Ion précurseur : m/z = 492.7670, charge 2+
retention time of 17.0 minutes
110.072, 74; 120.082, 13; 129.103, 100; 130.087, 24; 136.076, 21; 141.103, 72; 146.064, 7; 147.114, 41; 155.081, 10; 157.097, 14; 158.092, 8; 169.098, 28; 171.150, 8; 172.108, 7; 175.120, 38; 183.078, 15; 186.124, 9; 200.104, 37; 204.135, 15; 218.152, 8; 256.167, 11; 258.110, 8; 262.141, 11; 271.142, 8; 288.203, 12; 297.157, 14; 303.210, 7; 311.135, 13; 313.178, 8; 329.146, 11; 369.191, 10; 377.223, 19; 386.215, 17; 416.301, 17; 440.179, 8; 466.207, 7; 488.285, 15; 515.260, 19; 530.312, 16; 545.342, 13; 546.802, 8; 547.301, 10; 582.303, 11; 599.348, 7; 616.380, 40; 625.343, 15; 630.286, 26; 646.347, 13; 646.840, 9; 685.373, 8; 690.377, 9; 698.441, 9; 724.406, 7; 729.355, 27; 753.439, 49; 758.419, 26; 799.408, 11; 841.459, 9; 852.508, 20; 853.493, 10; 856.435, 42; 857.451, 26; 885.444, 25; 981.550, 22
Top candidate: KGNSYFIR
Confidence in the match: 50%
Competing matches: KGNSYFLR (confidence 50%)
I/L variants: identical fragment masses.
Precursor neutral mass: 983.519 Da
Fragment ions, taking the likeliest candidate: 120.082 imm F | 136.076 imm Y | 158.092 y1-NH3 | 169.098 b2-NH3 | 175.120 y1 | 186.124 b2 | 288.203 y2 | 369.191 b4-H2O | 685.373 y5 | 799.408 y6 | 856.435 y7

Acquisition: Protease used: trypsin. These are HCD spectra.